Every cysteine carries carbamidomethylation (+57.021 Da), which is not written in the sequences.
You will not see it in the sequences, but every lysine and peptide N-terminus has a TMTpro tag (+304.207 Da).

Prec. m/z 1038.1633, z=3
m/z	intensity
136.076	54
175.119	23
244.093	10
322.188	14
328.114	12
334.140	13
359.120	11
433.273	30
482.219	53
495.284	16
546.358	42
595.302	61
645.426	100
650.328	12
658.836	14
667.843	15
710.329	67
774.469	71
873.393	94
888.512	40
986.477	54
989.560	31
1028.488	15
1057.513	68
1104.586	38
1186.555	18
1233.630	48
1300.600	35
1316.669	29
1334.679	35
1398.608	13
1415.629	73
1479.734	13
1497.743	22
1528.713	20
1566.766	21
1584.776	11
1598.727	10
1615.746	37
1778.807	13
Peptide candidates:
  QLVENTDETYSIDNEALYDICFR, probability 0.99
Modifications: only the fixed ones
Molecular formula: C129[13C]7H207N31[15N]2O48S
Matched intensity: 93%
Bonds covered: 22 of 22
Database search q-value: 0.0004
Protein match: Tubulin beta-2A chain (Tubb2a, Q7TMM9)
Cleavage: one end was not made by the enzyme
Stretches of unproven order: none
Peak annotations: 175.119 y1+, 322.188 y2+, 482.219 y3+, 595.302 y4+, 710.329 y5+, 873.393 y6+, 986.477 y7+, 1057.513 y8+, 1186.555 y9+, 1300.600 y10+, 1415.629 y11+, 1528.713 y12+, 1615.746 y13+, 1778.807 y14+, 433.273 b1+, 546.358 b2+, 645.426 b3+, 774.469 b4+, 888.512 b5+, 989.560 b6+, 1104.586 b7+, 1233.630 b8+, 1334.679 b9+, 1497.743 b10+, 1584.776 b11+, 1398.608 y11-NH3+, 1598.727 y13-NH3+, 1316.669 b9-H2O+, 1479.734 b10-H2O+, 1566.766 b11-H2O+, 244.093 int EN, 359.120 int DNE, 136.076 immonium Y

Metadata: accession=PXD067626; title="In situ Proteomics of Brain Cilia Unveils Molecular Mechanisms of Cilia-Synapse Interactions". Species: Mus musculus. Experimental condition: extract: streptavidin-enriched biotinylated proteins. Proteins were proteolysed with trypsin. MS/MS fragmentation: HCD.